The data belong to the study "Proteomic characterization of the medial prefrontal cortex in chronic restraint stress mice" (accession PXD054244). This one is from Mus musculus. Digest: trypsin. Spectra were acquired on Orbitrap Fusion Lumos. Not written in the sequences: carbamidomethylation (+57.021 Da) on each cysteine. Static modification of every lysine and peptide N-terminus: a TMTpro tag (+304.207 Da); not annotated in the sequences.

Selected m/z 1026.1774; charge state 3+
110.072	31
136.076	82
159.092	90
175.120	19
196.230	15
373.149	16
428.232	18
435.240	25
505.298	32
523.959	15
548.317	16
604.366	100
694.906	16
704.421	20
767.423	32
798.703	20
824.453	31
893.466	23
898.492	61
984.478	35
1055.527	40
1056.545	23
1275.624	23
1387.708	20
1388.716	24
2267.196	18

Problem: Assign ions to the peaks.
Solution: 175.120 [y1 +R], 435.240 [y3 +PY], 548.317 [y4 +L], 704.421 [y6 +GV], 898.492 [y8 +GH], 1387.708 [y12], 505.298 [b2 +AE], 604.366 [b3 +V], 767.423 [b4 +Y], 824.453 [b5 +G], 984.478 [b6 +C], 1055.527 [b7 +A], 110.072 [Imm-H], 136.076 [Imm-Y], 159.092 [Imm-W], 1388.716 [y12 iso1]

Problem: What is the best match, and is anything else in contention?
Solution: AEVYGCAYWADVINFDGHGVLPYR, probability 99%